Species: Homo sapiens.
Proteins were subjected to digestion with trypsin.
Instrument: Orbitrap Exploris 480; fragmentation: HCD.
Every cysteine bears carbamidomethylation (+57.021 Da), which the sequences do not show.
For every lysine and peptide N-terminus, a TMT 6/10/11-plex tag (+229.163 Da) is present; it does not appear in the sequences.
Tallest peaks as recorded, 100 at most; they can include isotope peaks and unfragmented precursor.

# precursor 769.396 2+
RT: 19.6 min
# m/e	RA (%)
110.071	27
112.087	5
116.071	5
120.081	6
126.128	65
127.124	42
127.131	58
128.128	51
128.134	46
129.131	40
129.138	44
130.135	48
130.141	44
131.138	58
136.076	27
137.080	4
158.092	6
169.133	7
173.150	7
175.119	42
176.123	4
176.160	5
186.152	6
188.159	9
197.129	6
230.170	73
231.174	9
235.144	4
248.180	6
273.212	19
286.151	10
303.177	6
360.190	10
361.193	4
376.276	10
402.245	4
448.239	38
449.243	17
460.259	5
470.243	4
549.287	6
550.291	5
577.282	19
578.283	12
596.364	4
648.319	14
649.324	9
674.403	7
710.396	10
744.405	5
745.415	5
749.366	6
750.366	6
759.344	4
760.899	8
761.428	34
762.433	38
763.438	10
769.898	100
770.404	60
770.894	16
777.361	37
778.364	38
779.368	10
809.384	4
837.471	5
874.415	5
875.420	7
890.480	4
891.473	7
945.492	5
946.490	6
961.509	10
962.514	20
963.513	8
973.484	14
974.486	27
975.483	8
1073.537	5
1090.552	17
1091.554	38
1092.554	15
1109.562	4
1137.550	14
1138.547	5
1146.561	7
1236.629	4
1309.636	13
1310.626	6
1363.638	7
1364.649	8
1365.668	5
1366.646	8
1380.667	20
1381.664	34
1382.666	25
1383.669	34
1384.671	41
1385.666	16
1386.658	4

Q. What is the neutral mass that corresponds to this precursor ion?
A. The m/z less the proton mass (1.00728), all multiplied by 2, is 1536.777 Da.

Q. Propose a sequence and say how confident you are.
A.
- W(+31.99)EAEPVYVQR: 90%

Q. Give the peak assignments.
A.
mz,ion
112.09,R-NH3 immonium
126.13,reporter
127.12,reporter
127.13,reporter
128.13,reporter
128.13,reporter
129.13,reporter
129.14,reporter
130.14,reporter
130.14,reporter
131.14,reporter
136.08,Y immonium
137.08,Y immonium isotope
158.09,y(1)-NH3
175.12,y(1)
176.12,y(1) isotope
230.17,tag ion
231.17,tag ion isotope
286.15,y(2)-NH3
303.18,y(2)
360.19,internal PVY
361.19,internal PVY isotope
402.25,y(3)
448.24,b(1)
449.24,b(1) isotope
549.29,a(2)
550.29,a(2) isotope
577.28,b(2)
578.28,b(2) isotope
648.32,b(3)
649.32,b(3) isotope
744.41,y(6)-NH3
749.37,a(4)
750.37,a(4) isotope
759.34,b(4)-H2O
761.43,y(6)
777.36,b(4)
874.42,b(5)
890.48,y(7)
945.49,a(6)
946.49,a(6) isotope
961.51,y(8)
973.48,b(6)
1090.55,y(9)

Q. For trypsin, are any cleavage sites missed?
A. No missed sites.

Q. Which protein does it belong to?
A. Zinc-alpha-2-glycoprotein (AZGP1, P25311), residues 168 to 177.

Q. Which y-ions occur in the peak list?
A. y1, y2, y3, y6, y7, y8 and y9.

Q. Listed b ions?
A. b1, b2, b3, b4, b5 and b6.